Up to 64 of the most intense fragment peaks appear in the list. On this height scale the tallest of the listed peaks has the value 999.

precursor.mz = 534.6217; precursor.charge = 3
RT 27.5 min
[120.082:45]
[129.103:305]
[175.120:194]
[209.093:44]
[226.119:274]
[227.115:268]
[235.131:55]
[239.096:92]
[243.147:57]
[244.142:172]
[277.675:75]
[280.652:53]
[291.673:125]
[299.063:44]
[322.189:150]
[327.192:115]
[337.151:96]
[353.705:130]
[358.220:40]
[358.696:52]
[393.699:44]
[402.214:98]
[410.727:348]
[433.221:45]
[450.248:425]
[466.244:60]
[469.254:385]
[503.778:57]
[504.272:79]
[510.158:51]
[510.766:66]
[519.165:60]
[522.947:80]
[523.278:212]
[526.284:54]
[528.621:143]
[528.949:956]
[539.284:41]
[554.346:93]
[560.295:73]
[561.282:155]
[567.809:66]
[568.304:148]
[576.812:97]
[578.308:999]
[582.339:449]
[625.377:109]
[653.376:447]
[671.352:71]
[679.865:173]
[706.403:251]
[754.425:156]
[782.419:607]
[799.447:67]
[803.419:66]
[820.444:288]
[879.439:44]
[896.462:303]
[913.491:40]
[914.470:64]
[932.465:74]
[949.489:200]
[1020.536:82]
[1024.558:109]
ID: SRPQLAENKQQFR (secure, 99%)
Monoisotopic mass: 1600.8434 Da; Precursor error: -0.1 ppm; Explained intensity: 86%; Backbone bonds with an ion: 10 of 12; Species: Homo sapiens; Measured neutral mass: 1600.843 Da; Order not fixed by the main ion series: S1-R2, P3-Q4
Fragment assignments: 120.082 immonium F | 175.120 y1 | 226.119 internal-PQ | 227.115 b2-NH3 | 235.131 b4^2 | 243.147 internal-NK | 244.142 b2 | 291.673 b5^2 | 322.189 y2 | 327.192 b6^2 | 353.705 y5^2 | 402.214 y6-NH3^2 | 410.727 y6^2 | 433.221 y3-NH3 | 450.248 y3 | 466.244 y7-H2O^2 | 469.254 b4 | 503.778 b9-H2O^2 | 504.272 b9-NH3^2 | 510.766 y8^2 | 528.621 parent-H2O^3 | 528.949 parent-NH3^3 | 539.284 internal-PQLAE | 554.346 a5 | 560.295 y4-H2O | 561.282 y4-NH3 | 567.809 b10-H2O^2 | 568.304 b10-NH3^2 | 576.812 b10^2 | 578.308 y4 | 582.339 b5 | 625.377 a6 | 653.376 b6 | 671.352 y11-NH3^2 | 679.865 y11^2 | 706.403 y5 | 754.425 a7 | 782.419 b7 | 803.419 y6-NH3 | 820.444 y6 | 879.439 b8-NH3 | 896.462 b8 | 932.465 y7-NH3 | 949.489 y7 | 1020.536 y8 | 1024.558 b9

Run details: Sample source (organism): Homo sapiens. For digestion, trypsin was used. Fragmentation | HCD.